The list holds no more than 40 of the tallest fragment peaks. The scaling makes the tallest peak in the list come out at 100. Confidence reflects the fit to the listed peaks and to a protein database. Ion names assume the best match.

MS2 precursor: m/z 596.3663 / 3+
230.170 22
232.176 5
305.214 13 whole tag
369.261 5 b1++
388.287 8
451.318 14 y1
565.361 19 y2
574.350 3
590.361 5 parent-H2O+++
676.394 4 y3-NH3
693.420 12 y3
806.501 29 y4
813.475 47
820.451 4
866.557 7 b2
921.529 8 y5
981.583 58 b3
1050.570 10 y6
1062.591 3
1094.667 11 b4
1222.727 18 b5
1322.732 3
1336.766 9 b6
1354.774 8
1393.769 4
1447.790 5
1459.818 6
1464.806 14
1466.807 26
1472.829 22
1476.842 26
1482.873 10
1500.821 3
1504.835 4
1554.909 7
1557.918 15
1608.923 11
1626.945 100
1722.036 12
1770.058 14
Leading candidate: [TMTpro]-K[TMTpro]EDLQNK[TMTpro], confident
Mods: a TMTpro tag on the N-terminus, a TMTpro tag on K1 and a TMTpro tag on K7; Elemental formula: C60[13C]21H138N14[15N]6O23; Calculated mass: 1786.0770 Da; Precursor error: +0.0 ppm; Backbone bonds with an ion: 6 of 6; Protein: Afamin (Afm, O89020); Position in protein: 540-546; Species: Mus musculus; Measured neutral mass: 1786.077 Da; Order not fixed by the main ion series: none

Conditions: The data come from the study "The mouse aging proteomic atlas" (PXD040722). Species: Mus musculus. The sample: strain: C57BL/6J; genotype: wild type; mixed in run: ages 6, 15, 24 and 30 months. The digestion used trypsin. Spectra were acquired on Orbitrap Fusion Lumos.